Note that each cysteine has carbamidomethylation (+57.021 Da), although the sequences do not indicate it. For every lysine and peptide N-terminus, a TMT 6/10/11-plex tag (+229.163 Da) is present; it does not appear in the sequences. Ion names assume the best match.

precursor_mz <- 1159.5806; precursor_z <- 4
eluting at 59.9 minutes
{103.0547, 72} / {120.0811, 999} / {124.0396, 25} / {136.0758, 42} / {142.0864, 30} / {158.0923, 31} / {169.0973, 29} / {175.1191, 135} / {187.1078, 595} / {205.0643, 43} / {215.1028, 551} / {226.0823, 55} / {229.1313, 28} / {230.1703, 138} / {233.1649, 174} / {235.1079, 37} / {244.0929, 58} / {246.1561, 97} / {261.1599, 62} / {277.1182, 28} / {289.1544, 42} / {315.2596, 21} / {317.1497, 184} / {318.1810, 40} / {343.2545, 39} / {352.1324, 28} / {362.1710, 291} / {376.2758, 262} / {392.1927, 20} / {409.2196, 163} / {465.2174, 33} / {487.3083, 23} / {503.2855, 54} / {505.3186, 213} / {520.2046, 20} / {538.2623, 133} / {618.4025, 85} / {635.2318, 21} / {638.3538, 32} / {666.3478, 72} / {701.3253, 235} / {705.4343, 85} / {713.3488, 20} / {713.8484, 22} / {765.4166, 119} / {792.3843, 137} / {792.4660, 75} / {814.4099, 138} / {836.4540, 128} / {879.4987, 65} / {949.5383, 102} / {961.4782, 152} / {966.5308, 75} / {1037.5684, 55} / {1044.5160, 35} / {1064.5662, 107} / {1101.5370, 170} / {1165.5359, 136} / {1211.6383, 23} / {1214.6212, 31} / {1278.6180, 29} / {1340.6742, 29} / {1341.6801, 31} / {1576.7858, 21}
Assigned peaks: -
Peptide candidates: not identified

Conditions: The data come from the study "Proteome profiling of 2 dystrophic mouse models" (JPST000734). In terms of species, the sample is from Mus musculus. Recorded for this sample: strain: C57BL/6 background; material: tibialis anterior muscle; health: mixed: healthy and Duchenne muscular dystrophy models; time: 80 weeks of age; multiplexed genotypes: wild type, mdx, mdx52 (3 mice each); fraction: IEF fraction 22. Peptides were generated by digestion with trypsin. Data were collected with HCD fragmentation on Q Exactive.